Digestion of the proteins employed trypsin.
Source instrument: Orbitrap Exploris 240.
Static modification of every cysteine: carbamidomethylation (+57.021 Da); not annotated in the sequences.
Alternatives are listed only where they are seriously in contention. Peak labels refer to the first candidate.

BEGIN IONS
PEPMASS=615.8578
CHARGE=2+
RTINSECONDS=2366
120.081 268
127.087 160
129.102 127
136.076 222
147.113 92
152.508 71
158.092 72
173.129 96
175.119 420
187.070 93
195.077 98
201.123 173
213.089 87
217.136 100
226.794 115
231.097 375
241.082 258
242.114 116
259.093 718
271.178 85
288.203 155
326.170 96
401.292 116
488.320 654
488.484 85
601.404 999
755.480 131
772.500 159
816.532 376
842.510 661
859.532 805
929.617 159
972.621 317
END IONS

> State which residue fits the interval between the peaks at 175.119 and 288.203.
The distance between the peaks is 113.084, which fits the residue mass of leucine or isoleucine (L/I), 113.084.

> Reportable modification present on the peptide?
Reportable modification: yes; carbamylation on K5.

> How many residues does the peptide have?
Length: 10 residues.

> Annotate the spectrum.
y1: 175.119
y2: 288.203
y4: 488.320
y5: 601.404
y6: 772.500
y7: 859.532
y8: 972.621
b2: 259.093
y1-NH3: 158.092
y2-NH3: 271.178
y6-NH3: 755.480
y7-NH3: 842.510
b2-H2O: 241.082
a2: 231.097
int IS-CO: 173.129
int IS: 201.123

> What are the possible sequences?
EEISK[+43.0058]LSLIR, 0.90

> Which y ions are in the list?
y1, y2, y4, y5, y6, y7 and y8.

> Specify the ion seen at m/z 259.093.
m/z 259.093 corresponds to b2, i.e. the first 2 residues (EE), charge 1+.

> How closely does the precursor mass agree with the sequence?
Theoretical m/z 615.8563; mass error +2.5 ppm.

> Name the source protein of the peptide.
Alpha-amylase (OLEA9_A096404, A0A8S0RI73), residues 354 to 363; the same sequence is also encoded elsewhere (other genes: 1).